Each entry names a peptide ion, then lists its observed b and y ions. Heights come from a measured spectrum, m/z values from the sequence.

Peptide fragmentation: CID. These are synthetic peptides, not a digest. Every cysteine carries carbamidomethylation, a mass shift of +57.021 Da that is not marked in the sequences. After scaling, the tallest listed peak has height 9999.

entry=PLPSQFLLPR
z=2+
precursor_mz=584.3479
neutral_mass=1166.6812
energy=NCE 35
mass/charge       RelativeIntensity Annotation
211.144           1000              b2
272.172           700               y2
385.256           900               y3
479.279           9999              y8(2+)
498.340           200               y4
523.287           100               b5
535.821           400               y9(2+)
645.408           400               y5
773.467           200               y6
783.440           500               b7
860.499           200               y7
896.524           700               b8
957.552           6401              y8

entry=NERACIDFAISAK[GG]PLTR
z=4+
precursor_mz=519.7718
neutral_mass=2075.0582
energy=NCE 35
mass/charge       RelativeIntensity Annotation
175.119           500               y1
200.601           200               b3(2+)
236.119           100               b4(2+)
244.093           3300              b2
267.164           100               y6(3+)
276.167           500               y2
296.175           200               y7(3+)
316.134           1100              b5(2+)
333.870           500               y8(3+)
357.549           800               y9(3+)
364.724           1300              y5(2+)
372.677           1200              b6(2+)
389.251           1400              y3
400.194           1800              b3
406.572           1899              y10(3+)
430.190           2600              b7(2+)
443.759           5297              y7(2+)
444.914           1400              y11(3+)
471.231           1899              b4
482.609           3200              y12(3+)
486.303           9701              y4
500.301           9999              y8(2+)
503.724           3601              b8(2+)
530.928           1300              b13(3+)
535.819           2099              y9(2+)
535.952           1800              y13(3+)
539.243           2300              b9(2+)
559.631           2900              y14(3+)
563.279           300               b14(3+)
595.785           2199              b10(2+)
600.974           800               b15(3+)
609.354           6601              y10(2+)
611.665           6201              y15(3+)
631.262           2600              b5
634.656           400               b16(3+)
639.301           1600              b11(2+)
654.679           4299              y16(3+)
666.867           6000              y11(2+)
674.819           900               b12(2+)
723.409           1500              y12(2+)
728.441           1000              y5
744.346           800               b6
795.888           1000              b13(2+)
799.478           300               y6
803.424           200               y13(2+)
838.943           200               y14(2+)
844.415           600               b14(2+)
859.373           600               b7
886.510           800               y7
1006.441          100               b8
1077.478          500               b9
1217.700          100               y10

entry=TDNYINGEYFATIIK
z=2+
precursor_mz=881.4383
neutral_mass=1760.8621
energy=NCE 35
mass/charge       RelativeIntensity Annotation
260.197           200               y2
331.125           500               b3
373.281           500               y3
474.329           1300              y4
494.188           2300              b4
545.366           1200              y5
607.272           2099              b5
692.434           1700              y6
716.380           200               y12(2+)
721.315           800               b6
773.401           1200              y13(2+)
778.337           200               b7
855.497           3100              y7
907.379           300               b8
984.540           900               y8
1041.562          5000              y9
1070.443          400               b9
1155.604          9999              y10
1217.511          300               b10
1268.688          4299              y11
1288.548          400               b11
1389.596          300               b12
1431.752          700               y12
1502.680          200               b13
1615.764          300               b14

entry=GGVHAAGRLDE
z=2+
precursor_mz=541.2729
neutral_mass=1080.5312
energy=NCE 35
mass/charge       RelativeIntensity Annotation
263.087           200               y2
351.178           1400              b4
353.691           700               b8(2+)
376.171           300               y3
410.233           1000              b9(2+)
422.215           2099              b5
434.717           9999              y8(2+)
467.746           4799              b10(2+)
484.251           800               y9(2+)
493.252           3100              b6
512.762           1400              y10(2+)
532.273           5097              y4
550.273           200               b7
589.294           2500              y5
660.331           6000              y6
706.374           500               b8
731.368           7001              y7
819.458           100               b9
868.427           600               y8

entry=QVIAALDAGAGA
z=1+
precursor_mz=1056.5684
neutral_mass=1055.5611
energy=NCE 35
mass/charge       RelativeIntensity Annotation
412.255           100               b4
483.293           400               b5
574.283           200               y7
596.377           600               b6
645.320           200               y8
711.404           800               b7
716.357           200               y9
782.441           2500              b8
829.441           300               y10
839.462           3000              b9
910.499           9999              b10
928.510           100               y11
967.521           6498              b11

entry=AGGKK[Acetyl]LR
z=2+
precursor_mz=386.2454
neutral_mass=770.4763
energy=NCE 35
mass/charge       RelativeIntensity Annotation
129.066           2099              b2
157.595           1700              b4(2+)
175.119           8598              y1
186.087           1400              b3
242.648           700               b5(2+)
288.203           2800              y2
293.705           1500              y4(2+)
299.190           400               b6(2+)
314.182           1100              b4
322.216           5600              y5(2+)
350.727           9999              y6(2+)
458.309           6000              y3
484.288           1100              b5
586.404           1000              y4
597.372           1200              b6
643.425           1899              y5
700.446           200               y6

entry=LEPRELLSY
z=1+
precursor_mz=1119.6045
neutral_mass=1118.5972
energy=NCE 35
mass/charge       RelativeIntensity Annotation
496.288           100               b4
851.499           100               b7
877.478           9999              y7
938.531           200               b8

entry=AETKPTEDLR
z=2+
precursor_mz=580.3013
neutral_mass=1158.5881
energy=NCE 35
mass/charge       RelativeIntensity Annotation
175.119           300               y1
201.087           200               b2
288.203           7402              y2
302.135           300               b3
365.690           100               y6(2+)
403.230           300               y3
430.230           600               b4
480.261           3798              y8(2+)
527.282           100               b5
532.273           100               y4
633.320           200               y5
730.373           9999              y6
757.373           200               b7
858.468           400               y7
872.400           7201              b8
959.516           500               y8
985.484           100               b9

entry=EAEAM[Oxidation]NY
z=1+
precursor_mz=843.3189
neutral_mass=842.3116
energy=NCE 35
mass/charge       RelativeIntensity Annotation
296.124           723               y2
330.130           1326              b3
401.167           482               b4
443.159           5180              y3
514.197           2771              y4
548.202           4216              b5
643.239           2048              y5
662.245           9999              b6

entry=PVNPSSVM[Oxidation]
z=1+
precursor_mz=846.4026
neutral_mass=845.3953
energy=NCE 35
mass/charge       RelativeIntensity Annotation
265.122           200               y2
311.171           1300              b3
352.154           300               y3
408.224           200               b4
439.186           300               y4
495.256           1100              b5
536.238           9999              y5
582.288           1400              b6
650.281           3501              y6
681.357           5400              b7